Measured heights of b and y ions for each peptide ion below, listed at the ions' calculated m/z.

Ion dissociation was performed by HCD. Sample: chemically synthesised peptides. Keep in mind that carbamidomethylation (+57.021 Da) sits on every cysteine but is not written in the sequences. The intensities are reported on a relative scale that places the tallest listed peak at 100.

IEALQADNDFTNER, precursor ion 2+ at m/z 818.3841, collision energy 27
175.119 / 7 = y1; 243.134 / 51 = b2; 304.162 / 5 = y2; 314.171 / 100 = b3; 418.204 / 9 = y3
427.255 / 17 = b4; 505.712 / 1 = y8(2+); 519.252 / 14 = y4; 541.231 / 1 = y9(2+); 555.314 / 9 = b5
605.260 / 10 = y10(2+); 626.351 / 5 = b6; 661.802 / 8 = y11(2+); 666.321 / 18 = y5; 697.321 / 5 = y12(2+)
741.378 / 2 = b7; 761.842 / 1 = y13(2+); 781.348 / 10 = y6; 855.421 / 1 = b8; 895.390 / 20 = y7
970.448 / 1 = b9; 1010.417 / 43 = y8; 1081.454 / 85 = y9; 1117.516 / 1 = b10; 1209.513 / 55 = y10
1218.564 / 1 = b11; 1322.597 / 13 = y11; 1332.607 / 1 = b12; 1393.634 / 17 = y12; 1461.649 / 1 = b13
1522.677 / 1 = y13

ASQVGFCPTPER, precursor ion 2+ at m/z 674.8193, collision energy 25
159.076 / 7 = b2; 175.119 / 8 = y1; 287.135 / 37 = b3; 386.203 / 22 = b4; 401.214 / 23 = y3
443.225 / 7 = b5; 502.262 / 5 = y4; 531.755 / 6 = y9(2+); 590.293 / 12 = b6; 595.785 / 16 = y10(2+)
599.315 / 55 = y5; 639.301 / 9 = y11(2+); 750.324 / 6 = b7; 759.345 / 44 = y6; 906.414 / 21 = y7
963.435 / 100 = y8; 1062.504 / 30 = y9

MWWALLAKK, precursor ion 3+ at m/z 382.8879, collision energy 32
147.113 / 52 = y1; 230.168 / 9 = y4(2+); 275.208 / 71 = y2; 286.710 / 3 = y5(2+); 318.127 / 82 = b2
346.245 / 100 = y3; 415.268 / 6 = y7(2+); 459.329 / 98 = y4; 504.206 / 34 = b3; 572.413 / 55 = y5
575.244 / 20 = b4; 643.450 / 88 = y6; 829.529 / 33 = y7

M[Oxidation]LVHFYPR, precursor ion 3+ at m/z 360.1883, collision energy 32
136.589 / 3 = y2(2+); 175.119 / 38 = y1; 261.127 / 2 = b2; 272.172 / 100 = y2; 291.655 / 1 = y4(2+)
360.185 / 50 = y5(2+); 409.719 / 7 = y6(2+); 435.235 / 52 = y3; 497.254 / 1 = b4; 582.303 / 87 = y4
719.362 / 11 = y5; 818.431 / 1 = y6